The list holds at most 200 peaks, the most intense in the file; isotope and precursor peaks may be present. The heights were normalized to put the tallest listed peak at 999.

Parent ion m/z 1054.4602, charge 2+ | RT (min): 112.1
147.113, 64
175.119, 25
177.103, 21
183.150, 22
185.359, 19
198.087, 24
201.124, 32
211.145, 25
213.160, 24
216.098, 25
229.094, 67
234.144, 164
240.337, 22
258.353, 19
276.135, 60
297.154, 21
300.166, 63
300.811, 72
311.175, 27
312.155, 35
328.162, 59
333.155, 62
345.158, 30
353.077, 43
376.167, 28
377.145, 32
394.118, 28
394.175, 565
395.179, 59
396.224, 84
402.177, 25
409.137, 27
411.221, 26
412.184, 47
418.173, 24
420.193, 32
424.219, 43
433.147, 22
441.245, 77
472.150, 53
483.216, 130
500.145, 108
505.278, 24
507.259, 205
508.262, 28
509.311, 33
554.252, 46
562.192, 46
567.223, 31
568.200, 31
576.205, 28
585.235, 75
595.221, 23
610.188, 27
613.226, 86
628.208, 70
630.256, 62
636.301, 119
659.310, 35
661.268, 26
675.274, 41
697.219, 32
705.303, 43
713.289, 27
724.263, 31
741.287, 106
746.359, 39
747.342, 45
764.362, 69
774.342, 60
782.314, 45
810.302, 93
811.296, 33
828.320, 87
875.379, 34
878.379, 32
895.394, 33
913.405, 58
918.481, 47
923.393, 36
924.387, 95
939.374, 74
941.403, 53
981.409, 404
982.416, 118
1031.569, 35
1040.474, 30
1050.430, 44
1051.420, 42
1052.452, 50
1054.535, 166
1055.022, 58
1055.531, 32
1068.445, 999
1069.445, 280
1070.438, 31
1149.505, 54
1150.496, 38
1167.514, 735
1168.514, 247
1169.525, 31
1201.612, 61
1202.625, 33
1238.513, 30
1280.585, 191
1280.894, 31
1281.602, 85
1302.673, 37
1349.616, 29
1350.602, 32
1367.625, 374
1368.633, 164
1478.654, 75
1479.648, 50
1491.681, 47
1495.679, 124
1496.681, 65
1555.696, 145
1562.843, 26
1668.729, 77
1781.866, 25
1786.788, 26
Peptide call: LC[+47.9847]GSGFQSIVSGC[+57.0215]QEIC[+57.0215]SK - high, 85% or another sequence or form - very low, 15%
Calculated monoisotopic mass: 2106.9020 Da; Matched intensity: 68%; Backbone bonds with an ion: 15 of 18; Source protein: 3-ketoacyl-CoA thiolase, mitochondrial (Acaa2, P13437); Taxon: Rattus norvegicus
Assigned peaks:
- 147.113: y1
- 234.144: y2
- 394.175: y3
- 507.259: y4
- 636.301: y5
- 764.362: y6
- 924.387: y7
- 981.409: y8
- 1068.445: y9
- 1167.514: y10
- 1280.585: y11
- 1367.625: y12
- 1495.679: y13
- 1786.788: y16
- 409.137: b4
- 613.226: b6
- 741.287: b7
- 828.320: b8
- 941.403: b9
- 1040.474: b10
- 376.167: y3-H2O
- 377.145: y3-NH3
- 746.359: y6-H2O
- 747.342: y6-NH3
- 1050.430: y9-H2O
- 1051.420: y9-NH3
- 1149.505: y10-H2O
- 1349.616: y12-H2O
- 1350.602: y12-NH3
- 1478.654: y13-NH3
- 913.405: y17-H2O++
- 595.221: b6-H2O
- 724.263: b7-NH3
- 810.302: b8-H2O
- 923.393: b9-H2O
- 585.235: a6
- 713.289: a7
- 198.087: int(QS-H2O)
- 201.124: int(SI)
- 213.160: int(IV)
- 216.098: int(QS)
- 276.135: int(FQ)
- 333.155: int(GFQ)
- 353.077: int(C[+47.9847]GSG)
- 433.147: int(SGC[+57.0215]Q)
- 395.179: y3 isotope
- 508.262: y4 isotope
- 982.416: y8 isotope
- 1069.445: y9 isotope
- 1168.514: y10 isotope
- 1169.525: y10 2nd isotope
- 1368.633: y12 isotope
- 1479.648: y13-NH3 isotope
- 1496.681: y13 isotope

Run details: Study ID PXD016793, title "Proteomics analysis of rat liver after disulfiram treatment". Species of origin: Rattus norvegicus. Liver homogenized in sodium deoxycholate buffer, reduced/alkylated (TCEP, chloroacetamide), trypsin digested, SDB-RPS StageTip cleanup; nanoLC C18 120 min gradient, Q Exactive HF-X DDA top20 HCD positive mode; MaxQuant LFQ. Sample conditions: strain: Sprague-Dawley; material: liver; treatment: none (standard diet alone); dose: 0 mg/kg body weight; medium: standard diet; time: 12 weeks. The protease here was trypsin. Method used for fragmentation: HCD.